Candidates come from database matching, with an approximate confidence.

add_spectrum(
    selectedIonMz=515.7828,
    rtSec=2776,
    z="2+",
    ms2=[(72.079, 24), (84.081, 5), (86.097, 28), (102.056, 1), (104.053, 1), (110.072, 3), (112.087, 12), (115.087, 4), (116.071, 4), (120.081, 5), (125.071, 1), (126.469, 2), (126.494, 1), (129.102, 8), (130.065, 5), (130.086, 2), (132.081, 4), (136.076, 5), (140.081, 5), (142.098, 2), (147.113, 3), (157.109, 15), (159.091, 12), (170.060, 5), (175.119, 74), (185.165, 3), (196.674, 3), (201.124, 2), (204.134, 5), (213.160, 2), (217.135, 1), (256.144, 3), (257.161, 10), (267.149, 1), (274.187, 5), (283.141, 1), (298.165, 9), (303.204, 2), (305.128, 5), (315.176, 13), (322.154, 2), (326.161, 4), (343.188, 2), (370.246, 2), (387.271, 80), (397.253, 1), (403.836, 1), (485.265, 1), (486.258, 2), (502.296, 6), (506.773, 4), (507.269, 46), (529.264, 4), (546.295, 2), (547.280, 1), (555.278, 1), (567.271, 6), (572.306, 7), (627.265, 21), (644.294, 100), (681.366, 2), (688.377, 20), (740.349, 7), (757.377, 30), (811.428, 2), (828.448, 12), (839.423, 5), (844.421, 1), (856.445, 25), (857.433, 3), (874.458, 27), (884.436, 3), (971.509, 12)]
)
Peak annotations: 175.119 is y(1); 274.187 is y(2); 387.271 is y(3); 502.296 is y(4); 688.377 is y(5); 874.458 is y(6); 343.188 is b(2); 529.264 is b(3); 644.294 is b(4); 757.377 is b(5); 856.445 is b(6); 157.109 is y(1)-H2O; 257.161 is y(2)-NH3; 370.246 is y(3)-NH3; 857.433 is y(6)-NH3; 326.161 is b(2)-NH3; 627.265 is b(4)-NH3; 740.349 is b(5)-NH3; 839.423 is b(6)-NH3; 828.448 is a(6); 506.773 is precursor-H2O++; 507.269 is precursor-NH3++; 185.165 is IV-CO internal; 213.160 is IV internal; 72.079 is imm(V); 86.097 is imm(L/I); 112.087 is imm(R-NH3); 159.091 is imm(W)
Best match: RWWDIVR, probability 0.99
Formula: C49H71N15O10 | Theoretical neutral mass: 1029.5508 Da | Precursor mass error: +0.2 ppm | Share of listed intensity explained: 79% | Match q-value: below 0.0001 | Source protein: N-acetyltransferase domain-containing protein (SMACR_02751, A0A8S8ZFQ5) | Location: 213-219 | Protein's organism: Sordaria macrospora | Neutral mass: 1029.551 Da | Stretches of unproven order: none

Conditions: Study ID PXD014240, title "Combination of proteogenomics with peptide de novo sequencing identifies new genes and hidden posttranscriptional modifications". The specimen is from Sordaria macrospora. Conditions of this sample: strain: R19027 (wild type); genotype: wild type; genome: PRJNA391581; material: mycelium; time: 7 days; medium: BMM liquid medium; method: trypsin digestion, pH 8. Protease used: trypsin.